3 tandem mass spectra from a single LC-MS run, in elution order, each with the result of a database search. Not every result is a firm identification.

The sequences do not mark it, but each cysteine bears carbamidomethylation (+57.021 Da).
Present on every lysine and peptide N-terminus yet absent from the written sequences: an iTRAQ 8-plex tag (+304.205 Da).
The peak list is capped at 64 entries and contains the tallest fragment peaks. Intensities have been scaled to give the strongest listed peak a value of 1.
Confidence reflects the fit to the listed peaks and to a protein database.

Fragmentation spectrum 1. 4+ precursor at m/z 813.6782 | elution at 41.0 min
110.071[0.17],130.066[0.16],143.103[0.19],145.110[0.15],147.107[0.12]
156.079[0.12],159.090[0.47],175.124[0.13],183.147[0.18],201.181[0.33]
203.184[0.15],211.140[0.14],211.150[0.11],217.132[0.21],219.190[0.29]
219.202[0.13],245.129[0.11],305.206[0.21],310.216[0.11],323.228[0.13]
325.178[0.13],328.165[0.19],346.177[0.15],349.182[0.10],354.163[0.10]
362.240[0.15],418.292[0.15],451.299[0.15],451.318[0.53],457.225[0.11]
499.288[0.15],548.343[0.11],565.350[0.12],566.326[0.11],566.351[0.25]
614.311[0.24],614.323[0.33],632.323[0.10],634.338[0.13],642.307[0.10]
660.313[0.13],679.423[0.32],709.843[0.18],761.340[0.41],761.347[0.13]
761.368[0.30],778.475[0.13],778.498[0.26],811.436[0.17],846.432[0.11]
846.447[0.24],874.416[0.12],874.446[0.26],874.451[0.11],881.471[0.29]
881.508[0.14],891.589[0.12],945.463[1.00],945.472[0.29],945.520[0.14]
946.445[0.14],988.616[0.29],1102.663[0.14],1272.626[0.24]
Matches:
1) GHDM[Oxidation]LAPFTAGWQTTDVNPLVIDK via the M+1 peak 85%
2) GHDM[Oxidation]LAPFTAGWQ[Deamidated]TTDVNPLVIDK 5%
3) GHDM[Oxidation]LAPFTAGWQTTDVN[Deamidated]PLVIDK 5%
Either deamidation, or the instrument picked a heavier isotope.
Order taken from the database: P7-A10, W12-V17
Fragment annotation, assuming the first: 110.071 immonium H | 159.090 immonium W | 328.165 int(PFT-H2O) | 346.177 int(PFT) | 362.240 b1+ | 451.318 y1+ | 499.288 b2+ | 548.343 y2-H2O+ | 566.351 y2+ | 614.323 b3+ | 660.313 int(PFTAGW) | 679.423 y3+ | 709.843 b11++ | 761.347 b4+ | 778.498 y4+ | 846.447 a5+ | 874.446 b5+ | 891.589 y5+ | 945.472 b6+ | 945.520 y14++ | 988.616 y6+ | 1102.663 y7+ | 1272.626 b9-H2O+

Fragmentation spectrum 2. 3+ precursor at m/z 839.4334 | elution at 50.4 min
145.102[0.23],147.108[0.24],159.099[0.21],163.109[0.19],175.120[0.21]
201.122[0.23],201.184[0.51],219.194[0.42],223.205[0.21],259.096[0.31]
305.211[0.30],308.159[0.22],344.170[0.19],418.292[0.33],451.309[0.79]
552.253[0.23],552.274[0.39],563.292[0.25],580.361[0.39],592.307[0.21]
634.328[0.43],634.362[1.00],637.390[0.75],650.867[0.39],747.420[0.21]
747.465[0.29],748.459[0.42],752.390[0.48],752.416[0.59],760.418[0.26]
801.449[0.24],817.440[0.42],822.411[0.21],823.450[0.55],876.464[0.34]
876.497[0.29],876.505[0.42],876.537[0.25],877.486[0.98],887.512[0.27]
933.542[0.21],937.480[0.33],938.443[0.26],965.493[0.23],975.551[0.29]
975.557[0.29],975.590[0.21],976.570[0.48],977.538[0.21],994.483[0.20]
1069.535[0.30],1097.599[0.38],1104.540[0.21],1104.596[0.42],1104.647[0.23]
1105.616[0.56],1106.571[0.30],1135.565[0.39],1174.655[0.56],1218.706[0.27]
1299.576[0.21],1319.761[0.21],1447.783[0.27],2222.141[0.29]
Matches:
1) LTDIEVELTEMNAN[Deamidated]GEK via the M+1 peak 90%
Order taken from the database: T2-D3, L8-E10, E16-K17
Fragment annotation: 305.211 whole tag | 418.292 b1+ | 580.361 y2+ | 634.362 b3+ | 637.390 y3+ | 747.465 b4+ | 752.416 y4+ | 823.450 y5+ | 876.497 b5+ | 937.480 y6+ | 975.557 b6+ | 1104.596 b7+ | 1447.783 b10+

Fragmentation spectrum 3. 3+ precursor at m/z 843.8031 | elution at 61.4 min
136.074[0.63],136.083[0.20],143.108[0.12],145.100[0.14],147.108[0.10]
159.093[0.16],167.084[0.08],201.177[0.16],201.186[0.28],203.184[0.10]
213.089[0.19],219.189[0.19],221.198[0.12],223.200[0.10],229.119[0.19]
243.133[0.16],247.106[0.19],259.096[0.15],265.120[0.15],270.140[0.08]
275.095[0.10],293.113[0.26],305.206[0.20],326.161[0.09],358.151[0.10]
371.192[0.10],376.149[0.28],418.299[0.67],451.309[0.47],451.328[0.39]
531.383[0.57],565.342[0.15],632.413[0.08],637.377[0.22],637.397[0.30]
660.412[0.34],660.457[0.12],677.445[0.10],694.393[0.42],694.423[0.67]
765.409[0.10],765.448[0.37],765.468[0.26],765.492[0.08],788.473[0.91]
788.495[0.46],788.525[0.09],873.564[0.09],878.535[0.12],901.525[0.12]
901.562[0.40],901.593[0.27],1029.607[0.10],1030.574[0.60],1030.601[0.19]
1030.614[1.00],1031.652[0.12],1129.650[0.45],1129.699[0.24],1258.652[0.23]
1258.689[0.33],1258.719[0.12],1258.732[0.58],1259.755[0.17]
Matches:
1) LLEQLEVEYETLAGWK 75%
Fragment annotation: 136.074 immonium Y | 159.093 immonium W | 229.119 int(EV) | 243.133 int(LE) | 265.120 int(EY-CO) | 293.113 int(EY) | 371.192 int(LEQ) | 418.299 b1+ | 451.309 y1+ | 531.383 b2+ | 637.397 y2+ | 660.412 b3+ | 694.423 y3+ | 765.448 y4+ | 788.473 b4+ | 878.535 y5+ | 901.562 b5+ | 1030.614 b6+ | 1129.699 b7+ | 1258.719 b8+

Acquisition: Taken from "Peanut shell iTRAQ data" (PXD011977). The sample originates from Arachis hypogaea. Recorded for this sample: run type: fraction series; material: shell; extract: high-pH reversed-phase peptide fraction; itraq channels: mixed treatment conditions. Protein digestion was performed with trypsin. The data come from TripleTOF 5600.